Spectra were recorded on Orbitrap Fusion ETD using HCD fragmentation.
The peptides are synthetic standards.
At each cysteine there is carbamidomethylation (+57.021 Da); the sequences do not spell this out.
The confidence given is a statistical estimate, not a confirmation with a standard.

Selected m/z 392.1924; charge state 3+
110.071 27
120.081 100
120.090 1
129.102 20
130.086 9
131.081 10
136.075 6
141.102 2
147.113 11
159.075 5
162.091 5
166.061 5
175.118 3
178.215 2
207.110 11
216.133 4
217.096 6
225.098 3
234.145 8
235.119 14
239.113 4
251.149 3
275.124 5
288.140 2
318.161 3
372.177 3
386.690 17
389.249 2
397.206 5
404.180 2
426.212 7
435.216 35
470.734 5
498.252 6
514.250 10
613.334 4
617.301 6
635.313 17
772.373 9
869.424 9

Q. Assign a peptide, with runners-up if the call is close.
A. FSAPHHTYSK (0.99)

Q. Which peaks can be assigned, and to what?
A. 110.071 = immonium H, 120.081 = immonium F, 129.102 = y1-H2O+, 130.086 = y1-NH3+, 131.081 = internal-SA-CO, 136.075 = immonium Y, 147.113 = y1+, 159.075 = internal-SA, 207.110 = a2+, 216.133 = y2-H2O+, 217.096 = b2-H2O+, 234.145 = y2+, 235.119 = internal-PH, 239.113 = internal-HT, 275.124 = internal-HH, 318.161 = y5++, 372.177 = internal-PHH, 386.690 = y6++, 397.206 = y3+, 426.212 = y7-H2O++, 435.216 = y7++, 470.734 = y8++, 498.252 = y4+, 514.250 = y9++, 617.301 = y5-H2O+, 635.313 = y5+, 772.373 = y6+, 869.424 = y7+

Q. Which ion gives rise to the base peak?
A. m/z 120.081 is identified as immonium F, representing the immonium ion of phenylalanine.

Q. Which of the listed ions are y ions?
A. y1, y2, y3, y4, y5, y6, y7, y8 and y9.

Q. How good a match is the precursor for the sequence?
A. The calculated m/z equals 392.1928; accordingly, the error equals -1.1 ppm.